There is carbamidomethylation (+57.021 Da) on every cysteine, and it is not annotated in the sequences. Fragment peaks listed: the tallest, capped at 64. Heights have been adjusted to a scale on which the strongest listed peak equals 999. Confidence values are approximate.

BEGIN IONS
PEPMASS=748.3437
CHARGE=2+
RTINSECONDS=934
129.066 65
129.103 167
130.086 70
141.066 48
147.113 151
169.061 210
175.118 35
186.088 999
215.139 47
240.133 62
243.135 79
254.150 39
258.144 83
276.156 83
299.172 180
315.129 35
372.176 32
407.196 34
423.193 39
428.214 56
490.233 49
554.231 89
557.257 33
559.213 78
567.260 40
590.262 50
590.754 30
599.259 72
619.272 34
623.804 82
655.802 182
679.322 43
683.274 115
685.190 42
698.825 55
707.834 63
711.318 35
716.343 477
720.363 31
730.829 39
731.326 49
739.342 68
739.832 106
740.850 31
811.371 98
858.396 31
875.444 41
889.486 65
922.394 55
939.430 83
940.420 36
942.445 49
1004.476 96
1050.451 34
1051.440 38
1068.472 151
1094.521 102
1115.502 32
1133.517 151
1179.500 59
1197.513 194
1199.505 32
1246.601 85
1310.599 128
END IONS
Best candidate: GQIEEQKEM[+15.9949]MEK (leaning, 70%) or GQIEEQKEMM[+15.9949]EK (doubtful, 30%)
Ions assigned, assuming the first:
147.113	y1 +K
276.156	y2 +E
407.196	y3 +M
554.231	y4 +M[+15.9949]
683.274	y5 +E
811.371	y6 +K
939.430	y7 +Q
1068.472	y8 +E
1197.513	y9 +E
599.259	y9^2+
1310.599	y10 +I
655.802	y10^2+
186.088	b2 +GQ
299.172	b3 +I
428.214	b4 +E
557.257	b5 +E
942.445	b8 +QKE
129.103	y1-18
130.086	y1-17
258.144	y2-18
490.233	y4-64
619.272	y5-64
922.394	y7-17
1004.476	y8-64
1050.451	y8-18
1051.440	y8-17
1133.517	y9-64
1179.500	y9-18
567.260	y9-64^2+
1246.601	y10-64
623.804	y10-64^2+
711.318	y11-17^2+
169.061	b2-17
716.343	parent-64^2+
739.342	parent-18^2+
739.832	parent-17^2+
215.139	internal IE-28
243.135	internal IE
372.176	internal IEE

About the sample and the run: Sample species: Homo sapiens. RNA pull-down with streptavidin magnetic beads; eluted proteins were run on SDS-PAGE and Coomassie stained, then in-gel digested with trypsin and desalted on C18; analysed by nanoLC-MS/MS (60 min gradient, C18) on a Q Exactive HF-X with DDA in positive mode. Experimental condition: treatment: bait: biotinylated LINC00955 RNA probe. Protease: trypsin. How were the ions fragmented? By HCD.